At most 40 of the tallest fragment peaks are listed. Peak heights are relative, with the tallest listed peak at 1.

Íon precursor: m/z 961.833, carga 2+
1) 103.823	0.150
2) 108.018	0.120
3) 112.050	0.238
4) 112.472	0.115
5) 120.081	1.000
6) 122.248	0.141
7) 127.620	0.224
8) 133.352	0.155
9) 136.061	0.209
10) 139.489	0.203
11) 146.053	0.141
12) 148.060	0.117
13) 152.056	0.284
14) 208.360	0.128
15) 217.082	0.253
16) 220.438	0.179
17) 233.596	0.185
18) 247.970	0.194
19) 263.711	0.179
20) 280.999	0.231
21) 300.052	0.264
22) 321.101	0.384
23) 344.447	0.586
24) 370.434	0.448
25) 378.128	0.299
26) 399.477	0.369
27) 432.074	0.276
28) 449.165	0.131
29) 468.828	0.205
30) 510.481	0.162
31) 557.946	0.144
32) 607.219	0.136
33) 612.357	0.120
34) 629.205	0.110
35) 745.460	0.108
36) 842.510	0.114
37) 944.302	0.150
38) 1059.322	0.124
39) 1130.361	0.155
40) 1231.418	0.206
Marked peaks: 148.060 y1 +E, 629.205 y6, 944.302 y9 +DAE, 1059.322 y10 +D, 1130.361 y11 +A, 1231.418 y12 +T, 378.128 b3 +DDF, 449.165 b4 +A, 120.081 imm(F)
Candidate sequences: {"DDFANETADDAEAGDSEE with a sodium ion in place of a proton (+21.982 Da); the site is not settled": "40%", "anything else": "60%"}
Observed mass: 1921.651 Da

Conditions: A multicistronic plasmid carrying several genes relevant to a synthetic cell, forming a partial minimal genome, was expressed in the recombinant PURE cell-free system. Sample conditions: material: cell-free expression reaction (PURE system); time: 16 h at 37 °C; extract: tryptic digest. The peptides come from proteins digested with trypsin. Mass spectrometer: Q Exactive.